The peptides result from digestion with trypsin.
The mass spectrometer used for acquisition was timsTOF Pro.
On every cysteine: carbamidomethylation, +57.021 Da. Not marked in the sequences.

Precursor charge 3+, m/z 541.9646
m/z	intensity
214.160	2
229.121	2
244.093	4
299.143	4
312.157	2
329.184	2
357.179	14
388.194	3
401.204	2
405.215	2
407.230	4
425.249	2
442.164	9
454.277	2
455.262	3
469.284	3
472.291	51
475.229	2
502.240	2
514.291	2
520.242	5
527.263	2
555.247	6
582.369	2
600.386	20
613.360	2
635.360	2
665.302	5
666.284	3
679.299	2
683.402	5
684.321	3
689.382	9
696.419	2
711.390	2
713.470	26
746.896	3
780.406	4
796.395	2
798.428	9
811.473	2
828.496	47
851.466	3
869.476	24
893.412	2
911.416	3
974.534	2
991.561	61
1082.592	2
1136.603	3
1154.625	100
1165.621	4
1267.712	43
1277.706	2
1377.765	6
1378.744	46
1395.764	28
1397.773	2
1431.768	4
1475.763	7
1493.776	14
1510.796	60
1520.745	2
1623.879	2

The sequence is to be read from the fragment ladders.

A precursor at m/z 541.9646 with charge 3+ means a neutral mass of 1622.872 Da.

y-ion series, C-terminus onward, starting at 19.018 (water plus a proton):
y 472.291: +453.273 = an unassigned stretch
y 600.386: +128.095 = K
y 713.470: +113.084 = L/I
y 828.496: +115.026 = D
y 991.561: +163.065 = Y
y 1154.625: +163.064 = Y
y 1267.712: +113.087 = L/I
y 1395.764: +128.052 = Q
y 1510.796: +115.032 = D
Subtract the last y ion from the whole peptide (MH+): 113.08 = L/I

The b series goes from the N-terminus, and its starting value is a proton (1.007):
b2 229.121: +228.114 = a gap that could be D + L/I, or E + V
b3 357.179: +128.058 = Q
b 796.395: +439.216 = an unassigned stretch
b 911.416: +115.021 = D

Putting the steps together: LDQLYYDLK(453.273 Da). This is not a full sequence. L = Leu or Ile.

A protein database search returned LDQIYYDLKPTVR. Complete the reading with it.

453.273 = PTVR (calculated 453.270)
Its calculated mass is 1622.867 Da, and the precursor gives 1622.872.

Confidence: 99%
Fragment assignments:
472.291: y4
600.386: y5
713.470: y6
828.496: y7
991.561: y8
1154.625: y9
1267.712: y10
1395.764: y11
1510.796: y12
229.121: b2
357.179: b3
796.395: b6
911.416: b7
454.277: y4-18
455.262: y4-17
582.369: y5-18
811.473: y7-17
974.534: y8-17
1136.603: y9-18
1377.765: y11-18
1378.744: y11-17
689.382: y11-18^2
1493.776: y12-17
746.896: y12-18^2
893.412: b7-18
1431.768: b12-18
329.184: a3
1623.879: precursor
244.093: DQ internal
405.215: QIY internal
442.164: YYD internal
520.242: DQIY internal
555.247: IYYD internal